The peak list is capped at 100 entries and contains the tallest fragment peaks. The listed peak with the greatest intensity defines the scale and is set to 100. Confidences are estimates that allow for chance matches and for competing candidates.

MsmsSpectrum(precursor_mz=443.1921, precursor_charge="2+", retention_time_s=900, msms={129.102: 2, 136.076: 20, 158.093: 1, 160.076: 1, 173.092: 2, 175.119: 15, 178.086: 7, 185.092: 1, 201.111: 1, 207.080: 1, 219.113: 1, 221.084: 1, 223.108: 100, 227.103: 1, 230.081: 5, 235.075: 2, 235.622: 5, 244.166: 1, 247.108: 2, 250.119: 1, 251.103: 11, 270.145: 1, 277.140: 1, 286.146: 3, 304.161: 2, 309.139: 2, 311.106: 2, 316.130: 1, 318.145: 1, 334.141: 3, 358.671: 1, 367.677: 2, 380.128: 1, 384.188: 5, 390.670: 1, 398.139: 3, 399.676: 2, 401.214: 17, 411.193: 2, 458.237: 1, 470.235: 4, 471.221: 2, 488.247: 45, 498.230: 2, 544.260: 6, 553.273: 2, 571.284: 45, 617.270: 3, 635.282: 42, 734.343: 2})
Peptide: SYM[Oxidation]SPER
ID confidence: 99%
Alternatives: none
Error: -0.2 ppm; Bond coverage: 6 of 6; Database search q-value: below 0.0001; Precursor neutral mass: 884.370 Da; Order taken from the database: none
Ions assigned: 175.119 -> y1; 304.161 -> y2; 401.214 -> y3; 488.247 -> y4; 635.282 -> y5; 318.145 -> y5^2+; 399.676 -> y6^2+; 251.103 -> b2; 398.139 -> b3; 158.093 -> y1-NH3; 384.188 -> y3-NH3; 470.235 -> y4-H2O; 471.221 -> y4-NH3; 235.622 -> y4-H2O^2+; 571.284 -> y5-CH4SO; 617.270 -> y5-H2O; 286.146 -> y5-CH4SO^2+; 309.139 -> y5-H2O^2+; 734.343 -> y6-CH4SO; 367.677 -> y6-CH4SO^2+; 390.670 -> y6-H2O^2+; 334.141 -> b3-CH4SO; 380.128 -> b3-H2O; 223.108 -> a2; 411.193 -> prec-CH4SO^2+; 185.092 -> int. SP; 207.080 -> int. M[Oxidation]S-CO; 227.103 -> int. PE; 235.075 -> int. M[Oxidation]S; 311.106 -> int. YM[Oxidation]; 136.076 -> Imm-Y

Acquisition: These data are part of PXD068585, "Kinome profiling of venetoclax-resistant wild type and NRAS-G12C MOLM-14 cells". The sample was obtained from Homo sapiens. Sample conditions: strain: MOLM-14; material: cells; genotype: NRAS G12C; extract: multiplexed kinase inhibitor bead enrichment. Digested with trypsin. Acquired on Q Exactive HF with HCD.